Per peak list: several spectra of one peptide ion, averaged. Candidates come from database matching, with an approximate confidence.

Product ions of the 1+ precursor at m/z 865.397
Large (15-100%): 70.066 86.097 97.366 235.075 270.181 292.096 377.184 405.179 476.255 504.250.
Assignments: b2+ +SM(ox) at 235.075 | b3+ +G at 292.096 | b4+ +L at 405.179 | b5+ +V at 504.250 | a4+ at 377.184 | a5+ at 476.255 | int. GLV at 270.181 | imm(L/I) at 86.097
Interpretation: SM(ox)GLVVED
Estimated probability: 99%
PTMs: oxidation on M2 | Molecular formula: C35H60N8O15S | Intensity explained: 75% | Protein's organism: Escherichia coli | Residues whose order the peaks leave open: S1-M2, V6-D8

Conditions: Species sampled: Escherichia coli. Fragmentation was carried out by HCD.